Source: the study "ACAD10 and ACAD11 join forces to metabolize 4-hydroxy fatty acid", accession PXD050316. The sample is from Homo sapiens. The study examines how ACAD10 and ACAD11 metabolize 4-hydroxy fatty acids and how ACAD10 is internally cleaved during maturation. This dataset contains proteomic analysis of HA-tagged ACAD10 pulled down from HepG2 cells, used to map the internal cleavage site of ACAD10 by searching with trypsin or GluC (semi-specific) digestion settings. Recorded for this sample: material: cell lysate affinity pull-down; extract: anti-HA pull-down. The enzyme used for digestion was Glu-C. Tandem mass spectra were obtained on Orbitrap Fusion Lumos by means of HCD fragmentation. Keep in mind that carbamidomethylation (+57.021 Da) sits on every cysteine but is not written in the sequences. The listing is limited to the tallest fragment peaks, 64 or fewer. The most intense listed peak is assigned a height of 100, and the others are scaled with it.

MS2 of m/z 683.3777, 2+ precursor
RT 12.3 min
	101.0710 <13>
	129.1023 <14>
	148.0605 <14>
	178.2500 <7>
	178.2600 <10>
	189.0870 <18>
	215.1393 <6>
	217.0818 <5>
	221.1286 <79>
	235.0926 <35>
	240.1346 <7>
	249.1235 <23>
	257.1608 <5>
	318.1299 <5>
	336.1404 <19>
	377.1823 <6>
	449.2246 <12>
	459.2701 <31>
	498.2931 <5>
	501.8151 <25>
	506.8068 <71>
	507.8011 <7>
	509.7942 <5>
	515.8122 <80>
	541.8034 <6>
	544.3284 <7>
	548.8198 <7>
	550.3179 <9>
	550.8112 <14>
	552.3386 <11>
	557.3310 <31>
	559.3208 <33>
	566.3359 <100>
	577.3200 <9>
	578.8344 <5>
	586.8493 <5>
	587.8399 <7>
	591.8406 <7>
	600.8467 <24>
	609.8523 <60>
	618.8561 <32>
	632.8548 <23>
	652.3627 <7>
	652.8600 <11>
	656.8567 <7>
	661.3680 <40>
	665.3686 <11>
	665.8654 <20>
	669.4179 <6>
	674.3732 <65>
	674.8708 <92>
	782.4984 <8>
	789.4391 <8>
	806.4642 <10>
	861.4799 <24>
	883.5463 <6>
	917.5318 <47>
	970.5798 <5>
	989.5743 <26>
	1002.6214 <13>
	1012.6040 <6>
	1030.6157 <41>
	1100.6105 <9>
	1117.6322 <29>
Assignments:
* 148.0605 = y1
* 235.0926 = y2
* 336.1404 = y3
* 449.2246 = y4
* 577.3200 = y5
* 861.4799 = y7
* 989.5743 = y8
* 1117.6322 = y9
* 559.3208 = y9 2+
* 632.8548 = y10 2+
* 249.1235 = b2
* 377.1823 = b3
* 789.4391 = b6
* 917.5318 = b7
* 459.2701 = b7 2+
* 1030.6157 = b8
* 515.8122 = b8 2+
* 566.3359 = b9 2+
* 609.8523 = b10 2+
* 217.0818 = y2-H2O
* 318.1299 = y3-H2O
* 1100.6105 = y9-NH3
* 550.3179 = y9-H2O 2+
* 550.8112 = y9-NH3 2+
* 1012.6040 = b8-H2O
* 506.8068 = b8-H2O 2+
* 557.3310 = b9-H2O 2+
* 600.8467 = b10-H2O 2+
* 221.1286 = a2
* 1002.6214 = a8
* 674.3732 = parent-H2O 2+
* 674.8708 = parent-NH3 2+
* 189.0870 = TS internal
* 215.1393 = LT internal
* 257.1608 = QK internal
* 101.0710 = imm Q
Shortlist: {"TFQKRQKLTSE": "firm, 99%"}
Mods: none
Formula: C59H100N18O19
Calculated monoisotopic mass: 1364.7412 Da
Matched intensity: 79%
Bonds covered: 9 of 10
Protein match: Centromere protein V (CENPV, Q7Z7K6)
Residues: 120-130
Organism: Homo sapiens
Stretches of unproven order: R5-Q6